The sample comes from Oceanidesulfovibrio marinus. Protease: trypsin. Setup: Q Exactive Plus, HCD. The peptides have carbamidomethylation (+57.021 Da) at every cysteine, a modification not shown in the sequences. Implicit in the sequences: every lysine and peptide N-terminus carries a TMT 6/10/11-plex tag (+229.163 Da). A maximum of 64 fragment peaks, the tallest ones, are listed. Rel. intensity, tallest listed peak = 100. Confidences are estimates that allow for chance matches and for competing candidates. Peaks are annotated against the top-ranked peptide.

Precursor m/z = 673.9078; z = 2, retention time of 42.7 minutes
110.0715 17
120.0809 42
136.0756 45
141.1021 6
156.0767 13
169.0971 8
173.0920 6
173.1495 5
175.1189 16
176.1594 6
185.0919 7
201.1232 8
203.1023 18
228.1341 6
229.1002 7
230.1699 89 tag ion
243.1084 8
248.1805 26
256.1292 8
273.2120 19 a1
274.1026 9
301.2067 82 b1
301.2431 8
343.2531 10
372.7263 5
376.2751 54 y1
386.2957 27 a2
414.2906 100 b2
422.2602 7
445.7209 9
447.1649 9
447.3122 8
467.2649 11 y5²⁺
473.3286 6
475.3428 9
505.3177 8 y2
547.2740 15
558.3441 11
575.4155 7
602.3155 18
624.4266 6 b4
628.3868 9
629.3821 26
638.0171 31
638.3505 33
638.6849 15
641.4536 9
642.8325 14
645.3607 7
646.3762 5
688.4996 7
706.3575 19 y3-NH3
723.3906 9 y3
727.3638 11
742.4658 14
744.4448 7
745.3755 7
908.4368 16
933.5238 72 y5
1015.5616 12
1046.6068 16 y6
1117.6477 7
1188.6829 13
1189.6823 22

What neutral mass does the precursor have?
Neutral mass: 1345.801 Da; formula: (m/z − 1.00728) × 2.

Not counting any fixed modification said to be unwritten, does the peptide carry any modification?
Yes: dioxidation on W5.

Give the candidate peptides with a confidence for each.
ALPLW[Dioxidation]EK
Certainty: 0.90

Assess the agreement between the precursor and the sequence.
The error is -0.1 ppm, given a calculated m/z of 673.9078.

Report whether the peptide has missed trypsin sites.
None.

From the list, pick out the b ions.
b1, b2 and b4.